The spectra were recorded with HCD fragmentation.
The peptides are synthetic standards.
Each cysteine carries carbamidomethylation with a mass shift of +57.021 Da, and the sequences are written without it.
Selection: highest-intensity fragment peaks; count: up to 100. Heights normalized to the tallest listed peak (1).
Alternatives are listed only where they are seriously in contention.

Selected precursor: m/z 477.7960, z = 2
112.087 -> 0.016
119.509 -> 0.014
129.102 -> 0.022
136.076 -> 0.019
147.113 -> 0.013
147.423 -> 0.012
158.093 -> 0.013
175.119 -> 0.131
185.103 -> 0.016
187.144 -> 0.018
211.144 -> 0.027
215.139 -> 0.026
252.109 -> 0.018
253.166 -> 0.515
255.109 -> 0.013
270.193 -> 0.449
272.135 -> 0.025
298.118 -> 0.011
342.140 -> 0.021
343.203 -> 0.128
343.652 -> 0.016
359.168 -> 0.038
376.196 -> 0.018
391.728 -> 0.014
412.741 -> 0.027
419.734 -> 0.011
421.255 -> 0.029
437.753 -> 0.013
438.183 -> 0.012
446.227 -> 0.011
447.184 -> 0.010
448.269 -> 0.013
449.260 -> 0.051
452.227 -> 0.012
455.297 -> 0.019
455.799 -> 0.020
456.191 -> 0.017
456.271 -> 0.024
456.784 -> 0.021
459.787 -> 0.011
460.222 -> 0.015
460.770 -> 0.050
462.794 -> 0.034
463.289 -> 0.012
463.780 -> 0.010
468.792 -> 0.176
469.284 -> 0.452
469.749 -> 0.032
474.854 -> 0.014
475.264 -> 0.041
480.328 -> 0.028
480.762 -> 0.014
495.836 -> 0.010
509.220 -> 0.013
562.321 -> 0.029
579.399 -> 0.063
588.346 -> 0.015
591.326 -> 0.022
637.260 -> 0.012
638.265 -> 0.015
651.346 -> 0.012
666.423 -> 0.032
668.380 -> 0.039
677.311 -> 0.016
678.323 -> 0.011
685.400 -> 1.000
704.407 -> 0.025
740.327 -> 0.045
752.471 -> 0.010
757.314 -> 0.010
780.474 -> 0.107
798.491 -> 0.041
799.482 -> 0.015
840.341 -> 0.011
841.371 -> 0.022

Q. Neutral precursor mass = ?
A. Take the m/z, subtract 1.00728, multiply what remains by 2, and you get 953.577 Da.

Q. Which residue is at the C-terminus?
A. That is arginine (R).

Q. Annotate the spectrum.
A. 112.087 is imm. R-NH3, 158.093 is y_1-NH3+, 175.119 is y_1+, 211.144 is int. PI, 253.166 is b_2-NH3+, 270.193 is b_2+, 272.135 is y_2-NH3+, 343.203 is y_6++, 359.168 is y_3-NH3+, 376.196 is y_3+, 412.741 is y_7-NH3++, 421.255 is y_7++, 468.792 is precursor-H2O++, 469.284 is precursor-NH3++, 475.264 is y_4+, 480.328 is b_4+, 579.399 is b_5+, 588.346 is y_5+, 668.380 is y_6-NH3+, 685.400 is y_6+, 780.474 is b_7+

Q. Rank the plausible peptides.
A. LRPIVSNR (99%)

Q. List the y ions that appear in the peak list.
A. y1, y3, y4, y5, y6 and y7.

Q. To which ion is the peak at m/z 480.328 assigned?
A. The ion at m/z 480.328 is b_4+, corresponding to the first 4 residues (LRPI), charge 1+.